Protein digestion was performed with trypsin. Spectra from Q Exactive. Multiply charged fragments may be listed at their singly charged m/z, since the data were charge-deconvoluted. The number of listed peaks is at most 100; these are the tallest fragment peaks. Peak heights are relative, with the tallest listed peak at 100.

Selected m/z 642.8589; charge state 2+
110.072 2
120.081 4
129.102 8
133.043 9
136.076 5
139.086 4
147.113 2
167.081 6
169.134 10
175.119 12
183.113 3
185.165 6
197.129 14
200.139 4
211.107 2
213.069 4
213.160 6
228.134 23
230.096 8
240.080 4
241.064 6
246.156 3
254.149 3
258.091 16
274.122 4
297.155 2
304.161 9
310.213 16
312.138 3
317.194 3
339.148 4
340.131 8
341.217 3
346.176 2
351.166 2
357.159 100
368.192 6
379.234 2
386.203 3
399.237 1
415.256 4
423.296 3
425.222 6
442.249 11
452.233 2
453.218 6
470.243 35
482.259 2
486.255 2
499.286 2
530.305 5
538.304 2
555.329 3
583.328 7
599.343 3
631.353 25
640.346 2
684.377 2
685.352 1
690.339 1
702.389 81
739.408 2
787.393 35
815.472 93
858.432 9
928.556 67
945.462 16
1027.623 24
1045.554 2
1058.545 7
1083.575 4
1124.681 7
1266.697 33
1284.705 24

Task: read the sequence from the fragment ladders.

For precursor m/z 642.8589 and charge 2+: neutral mass 1283.703 Da.

y ions read from the C-terminal end; the starting point is water plus a proton (19.018):
y1 175.119: +156.101 = R
y2 246.156: +71.037 = A
y3 317.194: +71.038 = A
y5 530.305: +213.111 = a mass that would fit G + R, or N + V
y6 631.353: +101.048 = T
y7 702.389: +71.036 = A
y8 815.472: +113.083 = L/I
y9 928.556: +113.084 = L/I
y10 1027.623: +99.067 = V
y11 1124.681: +97.058 = P
What is left from the last y ion to MH+: 160.03 = C(+57.02)

For the b series, read from the N-terminus and start from a proton (1.007):
b2 258.091: +257.084 = a mass that would fit C(+57.02) + P, or E + Q
b3 357.159: +99.068 = V
b4 470.243: +113.084 = L/I
b5 583.328: +113.085 = L/I

What the steps support is C(cam)PVLLAT[213.111 Da]AAR; they leave the rest open. L = Leu or Ile.

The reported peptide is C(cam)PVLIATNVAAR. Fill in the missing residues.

The gap of 213.111 is NV, calculated 213.111.
Calculated mass 1283.702 Da; observed 1283.703 Da.

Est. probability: 0.99
Marked peaks:
  133.043 a1
  169.134 int PV-CO
  175.119 y1
  185.165 int VL-CO
  197.129 int PV
  213.160 int VL
  230.096 a2
  240.080 b2-H2O
  246.156 y2
  258.091 b2
  310.213 int PVL
  317.194 y3
  339.148 b3-H2O
  357.159 b3
  386.203 int ATNV
  399.237 y4-NH3
  423.296 int PVLI
  442.249 a4
  452.233 b4-H2O
  470.243 b4
  530.305 y5
  555.329 a5
  583.328 b5
  631.353 y6
  684.377 y7-H2O
  702.389 y7
  815.472 y8
  928.556 y9
  1027.623 y10
  1124.681 y11
  1284.705 parent